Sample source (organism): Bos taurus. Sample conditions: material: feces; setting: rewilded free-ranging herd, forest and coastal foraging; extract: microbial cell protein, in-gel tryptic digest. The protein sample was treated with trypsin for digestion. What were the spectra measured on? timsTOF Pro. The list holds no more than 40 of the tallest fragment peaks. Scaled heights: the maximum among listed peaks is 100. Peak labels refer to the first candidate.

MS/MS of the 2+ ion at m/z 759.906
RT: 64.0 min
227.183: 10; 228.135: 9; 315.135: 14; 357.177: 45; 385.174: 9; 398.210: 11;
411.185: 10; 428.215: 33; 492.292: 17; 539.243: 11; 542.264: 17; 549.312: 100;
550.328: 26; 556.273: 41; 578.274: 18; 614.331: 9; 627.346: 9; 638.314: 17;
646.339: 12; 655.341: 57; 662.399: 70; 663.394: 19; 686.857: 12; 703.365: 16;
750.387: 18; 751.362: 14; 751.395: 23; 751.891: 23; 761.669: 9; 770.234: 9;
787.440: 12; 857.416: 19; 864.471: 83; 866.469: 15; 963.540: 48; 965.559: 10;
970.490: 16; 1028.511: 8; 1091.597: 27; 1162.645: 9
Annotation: 492.292 is y4, 549.312 is y5, 662.399 is y6, 864.471 is y7, 963.540 is y8, 1091.597 is y9, 1162.645 is y10, 646.339 is y11 2+, 703.365 is y12 2+, 228.135 is b2, 357.177 is b3, 428.215 is b4, 556.273 is b5, 655.341 is b6, 857.416 is b7, 970.490 is b8, 411.185 is b4-NH3, 539.243 is b5-NH3, 638.314 is b6-NH3, 627.346 is a6, 751.395 is precursor-NH3 2+, 751.891 is precursor-NH3 2+ isotope
Best hit: INEAQVW[+15.9949]IGGFIR - high, 90%
Mods: oxidation on W7; Theoretical neutral mass: 1517.7991 Da; Cleavages seen: 9 of 12; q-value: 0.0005; Protein: PRG3 protein (PRG3, A4IFV9); Species: Bos taurus; Order taken from the database: G10-R13